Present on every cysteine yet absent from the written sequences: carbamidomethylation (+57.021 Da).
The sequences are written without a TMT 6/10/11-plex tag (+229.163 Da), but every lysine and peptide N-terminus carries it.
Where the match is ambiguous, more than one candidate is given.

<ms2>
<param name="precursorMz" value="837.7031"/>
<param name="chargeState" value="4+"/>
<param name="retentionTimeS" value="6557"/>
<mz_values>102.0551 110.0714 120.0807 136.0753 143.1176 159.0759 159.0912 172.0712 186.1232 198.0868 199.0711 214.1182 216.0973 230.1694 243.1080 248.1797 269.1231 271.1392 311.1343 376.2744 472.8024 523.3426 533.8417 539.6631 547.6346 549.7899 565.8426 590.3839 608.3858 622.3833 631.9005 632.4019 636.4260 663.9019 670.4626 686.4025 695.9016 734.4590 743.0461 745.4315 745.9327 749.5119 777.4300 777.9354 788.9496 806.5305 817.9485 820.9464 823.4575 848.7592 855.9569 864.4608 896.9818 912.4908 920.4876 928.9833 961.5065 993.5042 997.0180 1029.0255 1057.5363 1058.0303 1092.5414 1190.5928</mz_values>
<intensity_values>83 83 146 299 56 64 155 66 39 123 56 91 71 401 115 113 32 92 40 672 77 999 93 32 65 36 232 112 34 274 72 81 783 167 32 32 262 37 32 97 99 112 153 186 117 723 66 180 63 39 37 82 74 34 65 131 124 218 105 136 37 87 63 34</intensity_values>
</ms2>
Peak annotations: {"y2": 523.3426, "y3": 636.4260, "y5": 806.5305, "y1": 376.2744, "tag ion": 230.1694, "Imm-Y": 136.0753, "b6^2": 622.3833, "b7^2": 695.9016, "b5^2": 565.8426, "b12^2": 993.5042, "b8^2+i": 777.9354, "b9^2": 820.9464, "Imm-W": 159.0912, "b8^2": 777.4300, "Imm-F": 120.0807, "b13^2": 1029.0255, "b11^2": 928.9833, "internal-AGS-18": 198.0868, "internal-AGN": 243.1080, "y4": 749.5119, "internal-GNV": 271.1392, "internal-NV": 214.1182, "b14^2+i": 1058.0303, "Imm-E": 102.0551, "b10^2": 864.4608, "b4^2": 472.8024, "internal-AGS": 216.0973, "internal-GN": 172.0712, "internal-SA": 159.0759, "b15-17^2": 1092.5414, "internal-NV-28": 186.1232, "b2": 734.4590, "b10-17^2": 855.9569, "b14^2": 1057.5363, "b2-64": 670.4626}
Candidates, best first:
  M[+15.9949]KPLWIM[+15.9949]YSSEEAGSAGNVGIIFK, probability 0.99
Modifications: oxidation on M1 and oxidation on M7; Elemental formula: C144[13C]12H246N31[15N]3O42S2; Calculated mass: 3346.7914 Da; Share of listed intensity explained: 78%; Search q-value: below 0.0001

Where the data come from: organism=Mus musculus. Experimental condition: material: CD4+ T cell blasts; extract: streptavidin affinity purification; mixed: p110δ-AviTag vs control pull-down, unstimulated vs TCR-stimulated. Protease used: trypsin. Fragmentation was carried out by HCD, with Q Exactive Plus as the instrument.